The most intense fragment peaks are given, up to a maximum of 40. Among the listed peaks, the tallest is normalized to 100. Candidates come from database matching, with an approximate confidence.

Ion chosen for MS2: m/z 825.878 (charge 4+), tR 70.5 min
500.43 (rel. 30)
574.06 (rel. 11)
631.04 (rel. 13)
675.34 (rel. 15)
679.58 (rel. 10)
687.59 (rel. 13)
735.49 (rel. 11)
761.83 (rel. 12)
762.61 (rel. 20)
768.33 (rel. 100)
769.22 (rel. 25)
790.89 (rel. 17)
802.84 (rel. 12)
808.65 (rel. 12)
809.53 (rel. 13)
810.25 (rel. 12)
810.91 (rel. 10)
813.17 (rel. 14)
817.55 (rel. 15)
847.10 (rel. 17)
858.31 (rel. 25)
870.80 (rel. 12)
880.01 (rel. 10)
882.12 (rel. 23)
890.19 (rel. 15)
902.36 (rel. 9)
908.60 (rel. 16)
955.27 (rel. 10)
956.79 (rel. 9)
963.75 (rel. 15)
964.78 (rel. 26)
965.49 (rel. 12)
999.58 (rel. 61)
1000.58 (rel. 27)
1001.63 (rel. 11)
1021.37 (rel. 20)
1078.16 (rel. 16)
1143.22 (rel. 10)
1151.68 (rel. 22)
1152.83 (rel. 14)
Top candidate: ADN[+0.9840]NFNKEQQNAFYEILNM[+15.9949]PNLNEEQR [0.15]; alternatively ADNN[+0.9840]FNKEQQNAFYEILNM[+15.9949]PNLNEEQR [0.15]; alternatively ADNNFNKEQQN[+0.9840]AFYEILNM[+15.9949]PNLNEEQR [0.15]; alternatively ADNNFN[+0.9840]KEQQNAFYEILNM[+15.9949]PNLNEEQR [0.15]
The site of the modification is ambiguous.
Interpreted peaks, taking the likeliest candidate: y5 (675.34) | y7 (902.36) | y8 (999.58) | y8++ (500.43) | y13++ (808.65) | y14++ (890.19) | y15++ (963.75) | b13++ (761.83) | b16++ (964.78) | b18++ (1078.16) | b19++ (1151.68) | y8 13C (1000.58)

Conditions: Material from Homo sapiens was analysed. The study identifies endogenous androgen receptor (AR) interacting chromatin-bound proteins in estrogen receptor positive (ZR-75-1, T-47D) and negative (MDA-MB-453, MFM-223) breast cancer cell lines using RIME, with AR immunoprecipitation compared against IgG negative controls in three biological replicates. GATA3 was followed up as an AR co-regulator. The sample: material: breast cancer cell line chromatin; extract: chromatin immunoprecipitation (RIME). Digestion protease: trypsin. Recorded with CID fragmentation (instrument: LTQ Orbitrap Velos). Expect fragment mass errors of up to 0.5 m/z.